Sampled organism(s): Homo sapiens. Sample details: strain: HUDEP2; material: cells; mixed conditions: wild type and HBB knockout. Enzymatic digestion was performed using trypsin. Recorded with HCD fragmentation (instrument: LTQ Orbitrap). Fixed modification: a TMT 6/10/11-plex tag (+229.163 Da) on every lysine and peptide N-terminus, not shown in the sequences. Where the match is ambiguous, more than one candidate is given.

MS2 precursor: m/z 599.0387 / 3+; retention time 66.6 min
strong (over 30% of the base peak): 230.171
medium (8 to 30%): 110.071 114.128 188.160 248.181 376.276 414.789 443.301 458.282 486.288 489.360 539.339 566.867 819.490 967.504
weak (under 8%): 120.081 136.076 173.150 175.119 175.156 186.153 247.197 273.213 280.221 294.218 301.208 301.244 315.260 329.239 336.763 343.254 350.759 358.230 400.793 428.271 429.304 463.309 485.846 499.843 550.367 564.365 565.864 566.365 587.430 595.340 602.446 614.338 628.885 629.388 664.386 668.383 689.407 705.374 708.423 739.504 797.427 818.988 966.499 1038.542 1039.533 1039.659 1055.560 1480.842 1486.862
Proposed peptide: KIQGIEEYK
Certainty: 0.99
Other possibilities: nothing close
Modified residues: only the fixed ones
Calculated monoisotopic mass: 1794.0860 Da
Precursor error: +4.6 ppm
Share of listed intensity explained: 39%
Bonds covered: 8 of 8
Precursor neutral mass: 1794.094 Da
Interpreted peaks: 136.076 -> Y immonium, 230.171 -> intact tag, 294.218 -> b1^2, 350.759 -> b2^2, 376.276 -> y1, 414.789 -> b3^2, 443.301 -> b4^2, 499.843 -> b5^2, 539.339 -> y2, 564.365 -> b6^2, 587.430 -> b1, 628.885 -> b7^2, 629.388 -> b7^2 13C, 668.383 -> y3, 797.427 -> y4